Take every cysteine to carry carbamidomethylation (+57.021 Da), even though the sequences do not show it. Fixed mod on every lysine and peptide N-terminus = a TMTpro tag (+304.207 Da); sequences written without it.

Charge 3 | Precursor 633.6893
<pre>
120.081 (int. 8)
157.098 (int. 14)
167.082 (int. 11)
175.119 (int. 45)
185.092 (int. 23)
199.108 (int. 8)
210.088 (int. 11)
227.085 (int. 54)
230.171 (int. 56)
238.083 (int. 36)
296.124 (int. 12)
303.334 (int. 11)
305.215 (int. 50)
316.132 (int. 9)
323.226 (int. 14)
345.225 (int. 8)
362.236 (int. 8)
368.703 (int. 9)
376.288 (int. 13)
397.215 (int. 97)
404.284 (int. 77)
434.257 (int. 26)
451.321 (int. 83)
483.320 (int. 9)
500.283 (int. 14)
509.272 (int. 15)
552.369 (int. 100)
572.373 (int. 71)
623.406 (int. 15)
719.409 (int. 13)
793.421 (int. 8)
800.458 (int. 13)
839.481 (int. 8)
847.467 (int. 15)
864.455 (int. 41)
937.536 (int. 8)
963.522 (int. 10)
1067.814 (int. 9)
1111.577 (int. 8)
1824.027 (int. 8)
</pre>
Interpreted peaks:
552.369: y2
451.321: y1
305.215: whole tag
864.455: b6
623.406: y3
509.272: b2
800.458: b6-CH4SO
963.522: b7
362.236: b1
839.481: y5
793.421: b5
Shortlist:
#1 GM[+15.9949]LNGAVPSEATK | 0.99
Modified residues: oxidation on M2; Error: +1.7 ppm; Explained intensity: 33%; Bonds covered: 9 of 12; Taxon: Rattus norvegicus; Measured neutral mass: 1898.046 Da; Order taken from the database: L3-G5, S9-E10

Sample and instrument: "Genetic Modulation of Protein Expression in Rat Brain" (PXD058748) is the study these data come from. Taxonomy: Rattus norvegicus. Sample details: material: whole brain. The digesting enzyme was trypsin. Acquisition details: instrument Orbitrap Fusion, fragmentation HCD.